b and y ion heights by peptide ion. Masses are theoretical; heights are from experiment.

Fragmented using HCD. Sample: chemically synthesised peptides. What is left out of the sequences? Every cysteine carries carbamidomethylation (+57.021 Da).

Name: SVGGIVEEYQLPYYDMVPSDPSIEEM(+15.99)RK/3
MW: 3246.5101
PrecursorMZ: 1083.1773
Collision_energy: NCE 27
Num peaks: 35
147.113 44 y1+
187.108 142 b2+
244.129 34 b3+
301.151 255 b4+
414.235 223 b5+
450.249 30 y3+
503.255 410 y8++
513.303 85 b6+
560.769 66 y9++
579.292 54 y4+
642.346 47 b7+
652.811 999 y11++
702.345 99 y12++
708.334 57 y5+
767.866 57 y13++
771.388 73 b8+
906.911 40 y15++
934.452 37 b9+
1005.503 831 y8+
1036.969 640 y17++
1062.510 123 b10+
1093.511 221 y18++
1175.594 224 b11+
1207.562 67 y10+
1239.072 171 y20++
1303.593 159 y21++
1304.615 978 y11+
1368.114 315 y22++
1403.683 59 y12+
1417.649 235 y23++
1435.710 49 b13+
1474.191 50 y24++
1531.212 62 y26++
1534.724 69 y13+
1649.751 41 y14+

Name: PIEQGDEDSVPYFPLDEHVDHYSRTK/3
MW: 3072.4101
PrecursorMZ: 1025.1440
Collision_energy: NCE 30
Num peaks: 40
147.113 6 y1+
211.144 295 b2+
340.187 280 b3+
404.262 14 y3+
468.245 155 b4+
491.294 58 y4+
525.267 27 b5+
571.789 74 y9++
636.310 112 y10++
640.294 130 b6+
654.357 76 y5+
693.823 31 y11++
750.365 11 y12++
769.336 53 b7+
791.416 376 y6+
798.892 502 y13++
872.426 210 y14++
884.363 133 b8+
906.443 167 y7+
953.958 56 y15++
971.395 69 b9+
1002.484 999 y16++
1005.511 82 y8+
1052.018 77 y17++
1070.464 156 b10+
1095.534 141 y18++
1142.570 75 y9+
1153.048 85 y19++
1217.569 71 y20++
1271.613 108 y10+
1275.083 13 y21++
1303.593 145 y22++
1330.580 13 b12+
1367.623 46 y23++
1386.640 30 y11+
1432.144 85 y24++
1477.648 11 b13+
1488.686 11 y25++
1499.724 14 y12+
1596.776 139 y13+

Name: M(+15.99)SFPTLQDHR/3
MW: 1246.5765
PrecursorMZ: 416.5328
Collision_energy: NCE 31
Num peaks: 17
156.593 29 y2++
175.119 209 y1+
214.106 10 y3++
235.075 158 b2+
278.135 14 y4++
312.178 999 y2+
334.677 41 y5++
382.143 188 b3+
385.201 105 y6++
427.205 137 y3+
433.728 438 y7++
507.262 15 y8++
555.263 472 y4+
580.244 10 b5+
668.347 298 y5+
769.395 327 y6+
866.448 140 y7+

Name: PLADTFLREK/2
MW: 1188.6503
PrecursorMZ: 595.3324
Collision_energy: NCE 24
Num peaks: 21
147.113 100 y1+
211.144 532 b2+
276.155 50 y2+
282.181 203 b3+
397.208 407 b4+
432.257 90 y3+
457.758 23 b8++
490.264 337 y8++
498.256 45 b5+
522.280 92 b9++
545.341 105 y4+
546.806 271 y9++
645.324 41 b6+
692.409 150 y5+
758.408 22 b7+
793.457 434 y6+
908.484 373 y7+
914.509 60 b8+
979.521 999 y8+
1043.552 93 b9+
1092.605 137 y9+